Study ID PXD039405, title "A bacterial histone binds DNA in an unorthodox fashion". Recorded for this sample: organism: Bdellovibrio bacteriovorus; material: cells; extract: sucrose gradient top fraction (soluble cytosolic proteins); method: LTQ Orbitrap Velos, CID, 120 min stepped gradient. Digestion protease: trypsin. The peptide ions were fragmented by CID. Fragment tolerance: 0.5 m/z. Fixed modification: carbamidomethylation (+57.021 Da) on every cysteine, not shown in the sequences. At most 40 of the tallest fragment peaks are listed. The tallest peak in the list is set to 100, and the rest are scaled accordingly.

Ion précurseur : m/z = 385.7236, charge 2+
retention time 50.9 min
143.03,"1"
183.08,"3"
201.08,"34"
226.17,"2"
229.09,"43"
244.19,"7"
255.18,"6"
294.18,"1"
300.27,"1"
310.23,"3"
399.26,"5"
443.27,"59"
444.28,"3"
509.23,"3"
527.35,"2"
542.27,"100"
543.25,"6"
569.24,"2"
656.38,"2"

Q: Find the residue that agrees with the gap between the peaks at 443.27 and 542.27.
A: Subtraction gives 99.00, which matches the residue mass of valine (V) (99.07).

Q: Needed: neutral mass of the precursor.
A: 769.433 Da, calculated as (m/z − 1.00728) × 2.

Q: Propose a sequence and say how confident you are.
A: DLVAGAPK
Probability correct: 99%
Other contenders: nothing close

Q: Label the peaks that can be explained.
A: y2 (244.19); y5 (443.27); y6 (542.27); b2 (229.09); b4 (399.26); b6 (527.35); y2-H2O (226.17); b3-H2O (310.23); b6-H2O (509.23); a2 (201.08); a3 (300.27); y5 iso1 (444.28); y6 iso1 (543.25)

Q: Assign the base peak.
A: At m/z 542.27 the ion is y6, which denotes the last 6 residues (VAGAPK), charge 1+.

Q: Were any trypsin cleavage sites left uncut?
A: No.

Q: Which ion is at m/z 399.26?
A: For m/z 399.26, the assignment is b4: the first 4 residues (DLVA), charge 1+.